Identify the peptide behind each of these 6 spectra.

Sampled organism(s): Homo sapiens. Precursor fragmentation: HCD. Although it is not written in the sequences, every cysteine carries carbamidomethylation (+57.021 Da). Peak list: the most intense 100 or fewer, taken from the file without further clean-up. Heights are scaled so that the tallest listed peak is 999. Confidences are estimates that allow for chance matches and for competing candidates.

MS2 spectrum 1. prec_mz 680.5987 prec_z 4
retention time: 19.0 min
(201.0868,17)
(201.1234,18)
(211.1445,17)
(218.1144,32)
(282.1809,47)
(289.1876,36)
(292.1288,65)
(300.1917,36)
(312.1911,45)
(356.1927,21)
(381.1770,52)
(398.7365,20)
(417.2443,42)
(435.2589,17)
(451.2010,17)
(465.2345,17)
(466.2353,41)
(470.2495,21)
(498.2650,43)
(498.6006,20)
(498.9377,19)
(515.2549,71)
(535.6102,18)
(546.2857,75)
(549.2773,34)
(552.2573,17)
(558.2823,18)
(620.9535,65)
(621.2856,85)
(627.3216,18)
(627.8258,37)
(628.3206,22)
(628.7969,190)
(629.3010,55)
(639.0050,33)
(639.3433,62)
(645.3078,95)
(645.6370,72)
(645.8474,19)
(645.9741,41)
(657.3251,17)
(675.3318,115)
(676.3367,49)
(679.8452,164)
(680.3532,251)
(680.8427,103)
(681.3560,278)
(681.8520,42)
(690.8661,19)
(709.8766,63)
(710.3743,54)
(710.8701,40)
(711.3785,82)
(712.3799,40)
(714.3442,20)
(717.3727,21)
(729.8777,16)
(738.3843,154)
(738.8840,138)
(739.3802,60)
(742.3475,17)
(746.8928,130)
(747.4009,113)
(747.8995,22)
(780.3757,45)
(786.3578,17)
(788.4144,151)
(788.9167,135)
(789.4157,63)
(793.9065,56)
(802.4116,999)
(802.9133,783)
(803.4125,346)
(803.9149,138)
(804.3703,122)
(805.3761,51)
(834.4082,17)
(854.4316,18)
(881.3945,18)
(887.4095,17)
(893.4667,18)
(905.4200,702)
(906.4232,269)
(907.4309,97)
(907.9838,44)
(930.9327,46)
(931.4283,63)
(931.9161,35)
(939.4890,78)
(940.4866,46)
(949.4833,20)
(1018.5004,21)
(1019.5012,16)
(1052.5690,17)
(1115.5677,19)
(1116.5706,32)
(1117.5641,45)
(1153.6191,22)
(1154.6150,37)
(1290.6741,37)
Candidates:
* VTRPQELDLTHQGQPITEEEQAAK via the M+1 peak [0.90]
Interpreted peaks:
| m/z | ion |
|---|---|
| 201.1234 | b2+ |
| 211.1445 | internal-PI |
| 289.1876 | y3+ |
| 312.1911 | internal-PIT |
| 356.1927 | b6++ |
| 417.2443 | y4+ |
| 451.2010 | internal-HQGQ |
| 470.2495 | b8++ |
| 546.2857 | y5+ |
| 549.2773 | y10-H2O++ |
| 558.2823 | y10++ |
| 639.0050 | b17+++ |
| 639.3433 | b17+++ isotope |
| 645.8474 | b11++ |
| 657.3251 | y6-H2O+ |
| 675.3318 | y6+ |
| 676.3367 | y6+ isotope |
| 709.8766 | b12++ |
| 710.3743 | b12++ isotope |
| 710.8701 | b12++ 2nd isotope |
| 711.3785 | b6+ |
| 712.3799 | b6+ isotope |
| 729.8777 | b13-NH3++ |
| 738.3843 | b13++ |
| 738.8840 | b13++ isotope |
| 739.3802 | b13++ 2nd isotope |
| 786.3578 | y7-H2O+ |
| 793.9065 | b14-NH3++ |
| 802.4116 | b14++ |
| 802.9133 | b14++ isotope |
| 803.4125 | b14++ 2nd isotope |
| 803.9149 | b14++ 3rd isotope |
| 804.3703 | y7+ |
| 805.3761 | y7+ isotope |
| 834.4082 | b22+++ |
| 887.4095 | y8-H2O+ |
| 905.4200 | y8+ |
| 906.4232 | y8+ isotope |
| 907.4309 | y8+ 2nd isotope |
| 939.4890 | b8+ |
| 940.4866 | b8+ isotope |
| 949.4833 | b17-NH3++ |
| 1018.5004 | y9+ |
| 1019.5012 | y9+ isotope |
| 1052.5690 | b9+ |
| 1115.5677 | y10+ |
| 1116.5706 | y10+ isotope |
| 1153.6191 | b10+ |
| 1154.6150 | b10+ isotope |
| 1290.6741 | b11+ |

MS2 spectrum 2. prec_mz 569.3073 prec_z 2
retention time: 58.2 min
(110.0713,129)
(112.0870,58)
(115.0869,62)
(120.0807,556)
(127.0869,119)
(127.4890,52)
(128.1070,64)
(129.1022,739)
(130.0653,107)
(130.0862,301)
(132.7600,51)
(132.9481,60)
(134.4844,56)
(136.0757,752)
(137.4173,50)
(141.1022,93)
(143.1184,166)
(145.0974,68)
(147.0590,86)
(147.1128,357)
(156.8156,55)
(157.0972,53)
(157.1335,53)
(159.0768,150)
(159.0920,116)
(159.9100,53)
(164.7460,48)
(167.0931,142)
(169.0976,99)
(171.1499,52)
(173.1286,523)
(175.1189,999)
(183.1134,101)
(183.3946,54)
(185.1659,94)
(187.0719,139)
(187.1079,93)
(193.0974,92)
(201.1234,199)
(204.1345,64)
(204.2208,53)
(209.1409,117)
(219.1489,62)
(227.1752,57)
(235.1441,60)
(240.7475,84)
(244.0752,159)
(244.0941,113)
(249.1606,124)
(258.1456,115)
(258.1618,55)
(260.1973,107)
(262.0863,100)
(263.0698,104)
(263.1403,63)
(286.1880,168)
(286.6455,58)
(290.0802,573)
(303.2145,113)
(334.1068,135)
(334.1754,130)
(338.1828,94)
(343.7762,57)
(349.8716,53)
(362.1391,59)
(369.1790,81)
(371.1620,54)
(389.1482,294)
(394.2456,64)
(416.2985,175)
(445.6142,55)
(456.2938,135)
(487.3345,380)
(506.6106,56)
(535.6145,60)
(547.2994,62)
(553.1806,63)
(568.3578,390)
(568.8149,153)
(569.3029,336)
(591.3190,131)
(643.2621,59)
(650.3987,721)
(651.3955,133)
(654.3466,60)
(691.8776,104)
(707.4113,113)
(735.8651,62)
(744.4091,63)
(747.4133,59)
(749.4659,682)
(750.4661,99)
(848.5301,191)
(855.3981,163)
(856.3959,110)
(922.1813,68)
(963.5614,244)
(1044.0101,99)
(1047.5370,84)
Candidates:
* [+43.0058]-MDVVYALKR [0.99]
Interpreted peaks:
| m/z | ion |
|---|---|
| 112.0870 | imm(R-NH3) |
| 136.0757 | imm(Y) |
| 147.0590 | a1+ |
| 175.1189 | y1+ |
| 262.0863 | a2+ |
| 286.1880 | y2-NH3+ |
| 290.0802 | b2+ |
| 303.2145 | y2+ |
| 334.1754 | internal-VYA |
| 389.1482 | b3+ |
| 416.2985 | y3+ |
| 487.3345 | y4+ |
| 650.3987 | y5+ |
| 749.4659 | y6+ |
| 750.4661 | y6+ isotope |
| 848.5301 | y7+ |
| 963.5614 | y8+ |

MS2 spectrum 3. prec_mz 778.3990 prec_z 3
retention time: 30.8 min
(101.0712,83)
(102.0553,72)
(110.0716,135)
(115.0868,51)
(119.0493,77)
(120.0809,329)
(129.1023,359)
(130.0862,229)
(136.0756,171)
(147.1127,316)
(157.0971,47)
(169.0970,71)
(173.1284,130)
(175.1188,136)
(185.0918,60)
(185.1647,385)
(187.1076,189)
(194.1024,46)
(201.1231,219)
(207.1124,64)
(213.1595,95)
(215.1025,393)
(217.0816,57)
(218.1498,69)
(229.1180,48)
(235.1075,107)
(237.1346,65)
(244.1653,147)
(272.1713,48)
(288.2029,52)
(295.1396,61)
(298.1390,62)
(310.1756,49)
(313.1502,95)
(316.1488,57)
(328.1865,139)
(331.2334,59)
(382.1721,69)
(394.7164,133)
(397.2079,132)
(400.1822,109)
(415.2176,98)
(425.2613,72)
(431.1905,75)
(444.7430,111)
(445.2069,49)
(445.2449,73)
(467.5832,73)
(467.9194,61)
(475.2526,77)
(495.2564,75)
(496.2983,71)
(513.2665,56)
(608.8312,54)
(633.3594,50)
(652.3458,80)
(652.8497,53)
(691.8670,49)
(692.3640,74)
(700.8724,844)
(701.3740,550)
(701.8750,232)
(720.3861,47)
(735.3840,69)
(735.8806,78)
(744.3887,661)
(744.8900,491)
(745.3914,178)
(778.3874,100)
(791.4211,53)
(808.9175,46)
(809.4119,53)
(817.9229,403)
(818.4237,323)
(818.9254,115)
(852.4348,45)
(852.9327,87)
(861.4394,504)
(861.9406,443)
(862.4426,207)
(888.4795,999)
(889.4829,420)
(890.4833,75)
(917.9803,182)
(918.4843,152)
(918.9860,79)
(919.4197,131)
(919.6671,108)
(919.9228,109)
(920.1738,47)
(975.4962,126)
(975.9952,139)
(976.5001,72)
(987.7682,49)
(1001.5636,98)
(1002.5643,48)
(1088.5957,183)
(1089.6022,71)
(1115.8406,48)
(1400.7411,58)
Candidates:
* [+42.0106]-NKVDLSFSPSQSLPASHAHLR [0.85]
* none of these [0.15]
Interpreted peaks:
| m/z | ion |
|---|---|
| 101.0712 | imm(Q) |
| 110.0716 | imm(H) |
| 120.0809 | imm(F) |
| 157.0971 | internal-SP-CO |
| 169.0970 | internal-PA |
| 173.1284 | internal-LS-CO |
| 175.1188 | y1+ |
| 185.0918 | internal-SP |
| 187.1076 | internal-VD-CO |
| 201.1231 | internal-LS |
| 207.1124 | internal-SF-CO |
| 215.1025 | internal-VD |
| 229.1180 | internal-DL |
| 235.1075 | internal-SF |
| 288.2029 | y2+ |
| 295.1396 | internal-PSQ-H2O |
| 298.1390 | internal-DLS-H2O |
| 313.1502 | internal-PSQ |
| 316.1488 | internal-DLS |
| 328.1865 | internal-VDL |
| 400.1822 | internal-SPSQ |
| 415.2176 | internal-VDLS |
| 425.2613 | y3+ |
| 444.7430 | y8++ |
| 445.2449 | y8++ isotope |
| 496.2983 | y4+ |
| 513.2665 | internal-PSQSL |
| 608.8312 | y11++ |
| 633.3594 | y5+ |
| 652.3458 | y12++ |
| 652.8497 | y12++ isotope |
| 691.8670 | y13-H2O++ |
| 692.3640 | y13-NH3++ |
| 700.8724 | y13++ |
| 701.3740 | y13++ isotope |
| 701.8750 | y13++ 2nd isotope |
| 720.3861 | y6+ |
| 735.3840 | y14-H2O++ |
| 735.8806 | y14-NH3++ |
| 744.3887 | y14++ |
| 744.8900 | y14++ isotope |
| 745.3914 | y14++ 2nd isotope |
| 791.4211 | y7+ |
| 808.9175 | y15-H2O++ |
| 809.4119 | y15-NH3++ |
| 817.9229 | y15++ |
| 818.4237 | y15++ isotope |
| 818.9254 | y15++ 2nd isotope |
| 852.4348 | y16-H2O++ |
| 852.9327 | y16-NH3++ |
| 861.4394 | y16++ |
| 861.9406 | y16++ isotope |
| 862.4426 | y16++ 2nd isotope |
| 888.4795 | y8+ |
| 889.4829 | y8+ isotope |
| 890.4833 | y8+ 2nd isotope |
| 917.9803 | y17++ |
| 918.4843 | y17++ isotope |
| 918.9860 | y17++ 2nd isotope |
| 975.4962 | y18++ |
| 975.9952 | y18++ isotope |
| 976.5001 | y18++ 2nd isotope |
| 1001.5636 | y9+ |
| 1002.5643 | y9+ isotope |
| 1088.5957 | y10+ |
| 1089.6022 | y10+ isotope |
| 1400.7411 | y13+ |

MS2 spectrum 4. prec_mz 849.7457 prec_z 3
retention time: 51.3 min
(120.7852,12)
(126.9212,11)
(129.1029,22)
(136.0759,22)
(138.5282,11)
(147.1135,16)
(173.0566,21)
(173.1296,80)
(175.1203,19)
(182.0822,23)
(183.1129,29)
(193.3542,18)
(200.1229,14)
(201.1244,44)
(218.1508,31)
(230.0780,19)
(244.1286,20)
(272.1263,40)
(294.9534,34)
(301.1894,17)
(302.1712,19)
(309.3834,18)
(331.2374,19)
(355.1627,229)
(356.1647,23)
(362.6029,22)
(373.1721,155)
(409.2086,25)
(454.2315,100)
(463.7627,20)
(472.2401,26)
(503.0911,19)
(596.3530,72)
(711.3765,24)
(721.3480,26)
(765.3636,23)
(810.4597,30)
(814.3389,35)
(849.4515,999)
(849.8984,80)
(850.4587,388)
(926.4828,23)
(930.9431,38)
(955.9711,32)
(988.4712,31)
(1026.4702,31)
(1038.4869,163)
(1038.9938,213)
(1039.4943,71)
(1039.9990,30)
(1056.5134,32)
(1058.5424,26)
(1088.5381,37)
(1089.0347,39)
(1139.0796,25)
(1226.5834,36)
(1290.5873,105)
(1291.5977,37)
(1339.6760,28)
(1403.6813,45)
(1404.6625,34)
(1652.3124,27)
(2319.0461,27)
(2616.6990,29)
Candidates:
* GDVTVTNDGATILSM[+15.9949]MDVDHQIAK [0.90]
* GDVTVTNDGATILSMM[+15.9949]DVDHQIAK [0.05]
Interpreted peaks for the leading candidate:
| m/z | ion |
|---|---|
| 129.1029 | y1-H2O+ |
| 147.1135 | y1+ |
| 173.0566 | b2+ |
| 201.1244 | y2-NH3+ |
| 218.1508 | y2+ |
| 230.0780 | internal-ND |
| 244.1286 | a3+ |
| 272.1263 | b3+ |
| 302.1712 | internal-TVT |
| 331.2374 | y3+ |
| 355.1627 | b4-H2O+ |
| 356.1647 | b4-H2O+ isotope |
| 373.1721 | b4+ |
| 454.2315 | b5-H2O+ |
| 472.2401 | b5+ |
| 596.3530 | y5+ |
| 711.3765 | y6+ |
| 810.4597 | y7+ |
| 930.9431 | y17++ |
| 1038.4869 | y19++ |
| 1038.9938 | y19++ isotope |
| 1039.4943 | y19++ 2nd isotope |
| 1039.9990 | y19++ 3rd isotope |
| 1056.5134 | y9+ |
| 1226.5834 | y11-CH4SO+ |
| 1290.5873 | y11+ |
| 1291.5977 | y11+ isotope |
| 1339.6760 | y12-CH4SO+ |
| 1403.6813 | y12+ |

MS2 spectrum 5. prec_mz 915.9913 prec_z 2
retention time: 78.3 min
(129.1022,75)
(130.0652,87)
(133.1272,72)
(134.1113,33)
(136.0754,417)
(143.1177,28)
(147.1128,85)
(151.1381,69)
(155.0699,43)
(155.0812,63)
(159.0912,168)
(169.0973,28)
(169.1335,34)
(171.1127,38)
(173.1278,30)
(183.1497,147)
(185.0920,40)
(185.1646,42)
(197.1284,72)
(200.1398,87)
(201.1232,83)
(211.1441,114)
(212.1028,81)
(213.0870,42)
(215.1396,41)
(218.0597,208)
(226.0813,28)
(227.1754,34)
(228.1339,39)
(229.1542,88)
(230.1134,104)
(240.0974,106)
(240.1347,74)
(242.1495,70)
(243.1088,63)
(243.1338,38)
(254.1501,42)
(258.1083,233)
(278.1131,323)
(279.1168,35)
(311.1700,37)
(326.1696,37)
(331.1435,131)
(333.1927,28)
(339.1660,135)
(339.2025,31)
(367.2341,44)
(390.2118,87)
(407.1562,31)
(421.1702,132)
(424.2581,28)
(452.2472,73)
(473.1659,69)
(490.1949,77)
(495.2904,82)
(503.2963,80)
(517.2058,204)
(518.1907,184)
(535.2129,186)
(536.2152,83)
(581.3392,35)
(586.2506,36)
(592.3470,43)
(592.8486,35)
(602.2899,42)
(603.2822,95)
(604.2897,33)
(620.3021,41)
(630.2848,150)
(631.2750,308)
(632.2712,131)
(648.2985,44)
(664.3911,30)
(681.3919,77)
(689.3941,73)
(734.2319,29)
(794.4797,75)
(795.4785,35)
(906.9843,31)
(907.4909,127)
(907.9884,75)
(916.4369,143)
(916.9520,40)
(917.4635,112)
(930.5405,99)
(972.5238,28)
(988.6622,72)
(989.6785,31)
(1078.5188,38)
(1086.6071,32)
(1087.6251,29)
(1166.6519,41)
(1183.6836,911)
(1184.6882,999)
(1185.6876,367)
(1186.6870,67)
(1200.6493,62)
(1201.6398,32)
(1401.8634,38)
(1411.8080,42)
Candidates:
* QEYNIPGVIQSVIGWK [0.99]
Interpreted peaks:
| m/z | ion |
|---|---|
| 129.1022 | y1-H2O+ |
| 136.0754 | imm(Y) |
| 143.1177 | internal-IG-CO |
| 147.1128 | y1+ |
| 155.0812 | internal-PG |
| 159.0912 | imm(W) |
| 171.1127 | internal-IG |
| 183.1497 | internal-IP-CO |
| 200.1398 | internal-NI-CO |
| 211.1441 | internal-IP |
| 228.1339 | internal-NI |
| 230.1134 | a2+ |
| 240.0974 | b2-H2O+ |
| 242.1495 | internal-IQ |
| 254.1501 | internal-PGV |
| 258.1083 | b2+ |
| 278.1131 | internal-YN |
| 279.1168 | internal-YN isotope |
| 333.1927 | y2+ |
| 367.2341 | internal-IPGV |
| 390.2118 | y3+ |
| 407.1562 | internal-EYN |
| 421.1702 | b3+ |
| 495.2904 | internal-PGVIQ |
| 503.2963 | y4+ |
| 517.2058 | b4-H2O+ |
| 518.1907 | b4-NH3+ |
| 535.2129 | b4+ |
| 536.2152 | b4+ isotope |
| 592.3470 | y11++ |
| 592.8486 | y11++ isotope |
| 620.3021 | a5+ |
| 630.2848 | b5-H2O+ |
| 631.2750 | b5-NH3+ |
| 648.2985 | b5+ |
| 689.3941 | y6+ |
| 906.9843 | p-H2O++ |
| 930.5405 | y8+ |
| 1166.6519 | y11-NH3+ |
| 1183.6836 | y11+ |
| 1184.6882 | y11+ isotope |
| 1185.6876 | y11+ 2nd isotope |
| 1186.6870 | y11+ 3rd isotope |

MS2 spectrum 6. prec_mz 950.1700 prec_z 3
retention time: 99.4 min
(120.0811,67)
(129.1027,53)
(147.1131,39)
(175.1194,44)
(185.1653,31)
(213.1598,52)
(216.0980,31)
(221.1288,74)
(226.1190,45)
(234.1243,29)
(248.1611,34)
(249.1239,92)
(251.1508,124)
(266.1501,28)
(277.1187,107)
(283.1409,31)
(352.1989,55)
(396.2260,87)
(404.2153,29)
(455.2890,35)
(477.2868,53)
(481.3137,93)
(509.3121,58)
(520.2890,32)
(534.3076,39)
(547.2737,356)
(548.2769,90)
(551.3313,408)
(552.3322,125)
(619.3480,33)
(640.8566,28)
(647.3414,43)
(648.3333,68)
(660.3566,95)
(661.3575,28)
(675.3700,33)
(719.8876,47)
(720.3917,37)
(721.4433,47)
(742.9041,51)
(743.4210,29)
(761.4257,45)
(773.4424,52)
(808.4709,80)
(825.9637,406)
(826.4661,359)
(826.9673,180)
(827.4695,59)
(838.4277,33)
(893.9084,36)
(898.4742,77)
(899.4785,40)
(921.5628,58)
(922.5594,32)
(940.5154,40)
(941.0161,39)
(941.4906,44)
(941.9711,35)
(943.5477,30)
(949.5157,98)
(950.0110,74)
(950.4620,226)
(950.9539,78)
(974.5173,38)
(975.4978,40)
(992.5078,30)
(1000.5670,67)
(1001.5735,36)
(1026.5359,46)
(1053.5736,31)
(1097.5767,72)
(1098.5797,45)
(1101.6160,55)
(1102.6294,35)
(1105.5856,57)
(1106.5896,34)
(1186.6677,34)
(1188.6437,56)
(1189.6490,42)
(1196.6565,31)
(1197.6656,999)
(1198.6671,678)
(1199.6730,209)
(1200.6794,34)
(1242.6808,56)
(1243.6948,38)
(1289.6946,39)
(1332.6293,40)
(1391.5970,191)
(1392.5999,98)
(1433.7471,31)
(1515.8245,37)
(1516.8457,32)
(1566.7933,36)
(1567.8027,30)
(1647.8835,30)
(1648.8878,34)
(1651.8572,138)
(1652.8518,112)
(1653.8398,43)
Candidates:
* [+42.0106]-TNEPVKTKTRTFNTSTGGLLLPSDTK [0.98]
Interpreted peaks:
| m/z | ion |
|---|---|
| 120.0811 | imm(F) |
| 129.1027 | y1-H2O+ |
| 147.1131 | y1+ |
| 216.0980 | internal-TGG |
| 248.1611 | y2+ |
| 547.2737 | y5+ |
| 548.2769 | y5+ isotope |
| 640.8566 | b11-H2O++ |
| 660.3566 | y6+ |
| 661.3575 | y6+ isotope |
| 773.4424 | y7+ |
| 940.5154 | b8+ |
| 943.5477 | y9+ |
| 1000.5670 | y10+ |
| 1001.5735 | y10+ isotope |
| 1101.6160 | y11+ |
| 1188.6437 | y12+ |
| 1189.6490 | y12+ isotope |
| 1197.6656 | b10+ |
| 1198.6671 | b10+ isotope |
| 1199.6730 | b10+ 2nd isotope |
| 1200.6794 | b10+ 3rd isotope |
| 1289.6946 | y13+ |
| 1651.8572 | y16+ |
| 1652.8518 | y16+ isotope |